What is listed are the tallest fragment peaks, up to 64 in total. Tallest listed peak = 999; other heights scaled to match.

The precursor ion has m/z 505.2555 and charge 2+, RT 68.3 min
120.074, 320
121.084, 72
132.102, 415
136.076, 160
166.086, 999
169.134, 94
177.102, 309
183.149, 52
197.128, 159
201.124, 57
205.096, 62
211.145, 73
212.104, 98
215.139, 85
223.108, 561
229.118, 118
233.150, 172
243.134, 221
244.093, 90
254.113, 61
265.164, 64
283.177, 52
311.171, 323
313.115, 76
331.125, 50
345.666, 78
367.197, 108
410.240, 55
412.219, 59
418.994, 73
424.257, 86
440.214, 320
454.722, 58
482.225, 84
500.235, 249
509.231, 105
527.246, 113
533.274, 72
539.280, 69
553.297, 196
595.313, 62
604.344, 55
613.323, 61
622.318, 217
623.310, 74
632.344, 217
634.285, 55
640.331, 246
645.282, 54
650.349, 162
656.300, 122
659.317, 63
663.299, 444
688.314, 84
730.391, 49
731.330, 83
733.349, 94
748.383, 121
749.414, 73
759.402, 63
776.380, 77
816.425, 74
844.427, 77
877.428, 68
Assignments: 166.086 [y1], 223.108 [y2], 211.145 [b2], 424.257 [b4], 553.297 [b5], 640.331 [b6], 844.427 [b8], 205.096 [y2-H2O], 622.318 [b6-H2O], 623.310 [b6-NH3], 183.149 [a2], 816.425 [a8], 311.171 [int. PVN], 313.115 [int. NES-H2O], 331.125 [int. NES], 440.214 [int. PVNE], 527.246 [int. PVNES]
ID: LPVNESFGF - 0.99
Mass error: +4.8 ppm; Matched intensity: 39%; Cleavages seen: 6 of 8; Source protein: Elongation factor 2 (EEF2, P13639); Position in protein: 788-796; Residues whose order the peaks leave open: L1-P2, V3-N4

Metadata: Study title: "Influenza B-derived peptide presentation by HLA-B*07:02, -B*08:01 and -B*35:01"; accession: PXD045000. organism=Homo sapiens. Sample conditions: strain: C1R.B*35:01; material: B-lymphoblastoid cells; genotype: transfected with HLA-B*35:01; treatment: uninfected; extract: HLA class I peptides immunopurified with W6/32 antibody; fraction: pool 6. Data were acquired on peptides that had not been treated with a protease. Run on Q Exactive.